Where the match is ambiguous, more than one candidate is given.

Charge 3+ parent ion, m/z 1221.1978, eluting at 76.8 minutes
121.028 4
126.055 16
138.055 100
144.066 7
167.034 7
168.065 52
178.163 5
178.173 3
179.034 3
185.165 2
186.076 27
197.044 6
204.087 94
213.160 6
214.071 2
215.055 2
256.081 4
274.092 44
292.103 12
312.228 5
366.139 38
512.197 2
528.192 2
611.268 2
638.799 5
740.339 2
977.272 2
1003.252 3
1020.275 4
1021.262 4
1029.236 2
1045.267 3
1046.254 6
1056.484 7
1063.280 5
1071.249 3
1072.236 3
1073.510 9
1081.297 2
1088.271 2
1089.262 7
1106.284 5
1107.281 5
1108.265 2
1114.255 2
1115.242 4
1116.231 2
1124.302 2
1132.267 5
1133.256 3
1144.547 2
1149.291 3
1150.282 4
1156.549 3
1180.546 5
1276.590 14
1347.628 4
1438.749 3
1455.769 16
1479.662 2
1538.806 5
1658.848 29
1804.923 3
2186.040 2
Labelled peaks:
m/z 1073.510: y(10)
m/z 1144.547: y(11) +A
m/z 213.160: b(2) +VL
m/z 312.228: b(3) +V
m/z 1056.484: y(10)-NH3
m/z 185.165: a(2)
m/z 138.055: ox HexNAc fragment
m/z 144.066: ox HexNAc fragment
m/z 168.065: ox HexNAc-2H2O
m/z 186.076: ox HexNAc-H2O
m/z 204.087: ox HexNAc
m/z 274.092: ox NeuAc-H2O
m/z 292.103: ox NeuAc
m/z 366.139: ox HexHexNAc
m/z 512.197: ox HexHexNAcFuc
m/z 528.192: ox Hex2HexNAc
m/z 1455.769: Y0
m/z 1658.848: Y1
m/z 1804.923: Y1+Fuc
m/z 2186.040: Y4
m/z 611.268: internal PPSEEA
Proposed peptide: VLVAPPSEEANTTK carrying about 2206 Da of N-glycan of unsettled composition, 0.90
Measured neutral mass: 3660.572 Da

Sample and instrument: Sample conditions: organism: Mus musculus; material: brain; treatment: untreated; extract: C18 desalting, MAX then HILIC glycopeptide enrichment. Proteolytic enzyme: trypsin. Which instrument and fragmentation? Orbitrap Fusion Lumos and HCD.